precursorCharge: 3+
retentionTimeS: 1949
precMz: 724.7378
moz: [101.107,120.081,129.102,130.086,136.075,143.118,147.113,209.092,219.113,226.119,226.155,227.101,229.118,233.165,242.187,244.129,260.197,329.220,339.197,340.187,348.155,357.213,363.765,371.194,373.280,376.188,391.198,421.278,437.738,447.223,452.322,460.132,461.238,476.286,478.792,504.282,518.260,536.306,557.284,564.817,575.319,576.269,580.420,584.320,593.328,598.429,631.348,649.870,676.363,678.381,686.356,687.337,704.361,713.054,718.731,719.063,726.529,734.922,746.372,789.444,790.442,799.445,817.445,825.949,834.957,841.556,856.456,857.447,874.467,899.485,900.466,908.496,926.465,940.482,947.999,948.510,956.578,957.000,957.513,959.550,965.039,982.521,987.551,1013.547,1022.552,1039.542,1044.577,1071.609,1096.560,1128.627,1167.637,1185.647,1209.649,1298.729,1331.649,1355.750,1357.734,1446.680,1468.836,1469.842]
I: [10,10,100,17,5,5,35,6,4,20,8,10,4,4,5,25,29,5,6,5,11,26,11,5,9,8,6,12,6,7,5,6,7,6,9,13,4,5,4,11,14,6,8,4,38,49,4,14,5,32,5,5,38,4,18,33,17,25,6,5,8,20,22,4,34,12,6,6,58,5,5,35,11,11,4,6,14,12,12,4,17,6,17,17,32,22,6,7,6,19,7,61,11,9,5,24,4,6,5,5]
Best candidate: KDIFAELGLGGDDDKPKILK
Match probability: 0.99
Molecular formula: C98H162N24O31
Precursor mass error: +3.6 ppm
Bond coverage: 18 of 19
Species: Akkermansia muciniphila
Measured neutral mass: 2171.192 Da
Assigned peaks: [(147.11, "y(1)"), (260.20, "y(2)"), (373.28, "y(3)"), (598.43, "y(5)"), (726.53, "y(6)"), (363.77, "y(6)^2"), (841.56, "y(7)"), (421.28, "y(7)^2"), (956.58, "y(8)"), (478.79, "y(8)^2"), (1071.61, "y(9)"), (536.31, "y(9)^2"), (1128.63, "y(10)"), (564.82, "y(10)^2"), (1185.65, "y(11)"), (593.33, "y(11)^2"), (1298.73, "y(12)"), (649.87, "y(12)^2"), (1355.75, "y(13)"), (678.38, "y(13)^2"), (1468.84, "y(14)"), (734.92, "y(14)^2"), (799.45, "y(15)^2"), (834.96, "y(16)^2"), (908.50, "y(17)^2"), (965.04, "y(18)^2"), (1022.55, "y(19)^2"), (244.13, "b(2)"), (357.21, "b(3)"), (504.28, "b(4)"), (575.32, "b(5)"), (704.36, "b(6)"), (817.45, "b(7)"), (874.47, "b(8)"), (437.74, "b(8)^2"), (987.55, "b(9)"), (1044.58, "b(10)"), (1331.65, "b(13)"), (1446.68, "b(14)"), (900.47, "b(17)^2"), (957.00, "b(18)^2"), (1013.55, "b(19)^2"), (129.10, "y(1)-H2O"), (130.09, "y(1)-NH3"), (242.19, "y(2)-H2O"), (1167.64, "y(11)-H2O"), (584.32, "y(11)-H2O^2"), (790.44, "y(15)-H2O^2"), (825.95, "y(16)-H2O^2"), (899.49, "y(17)-H2O^2"), (226.12, "b(2)-H2O"), (227.10, "b(2)-NH3"), (340.19, "b(3)-NH3"), (686.36, "b(6)-H2O"), (687.34, "b(6)-NH3"), (856.46, "b(8)-H2O"), (857.45, "b(8)-NH3"), (948.00, "b(18)-H2O^2"), (101.11, "a(1)"), (329.22, "a(3)"), (476.29, "a(4)"), (676.36, "a(6)"), (959.55, "a(9)"), (718.73, "parent-H2O^3"), (719.06, "parent-NH3^3"), (219.11, "internal FA"), (226.16, "internal KP"), (229.12, "internal DI"), (348.16, "internal FAE"), (371.19, "internal AELG"), (376.19, "internal DIF"), (447.22, "internal DIFA"), (452.32, "internal PKIL"), (461.24, "internal IFAE"), (120.08, "Imm-F"), (1469.84, "y(14)+i")]

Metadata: Organism(s): Akkermansia muciniphila ATCC BAA-835. The sample: strain: MucT (ATCC BAA-835); material: cells; medium: basal medium; treatment: vehicle control; time: 21 h. Proteins were proteolysed with trypsin. Mass spectrometer: Orbitrap Exploris 480. Fragmentation method: HCD.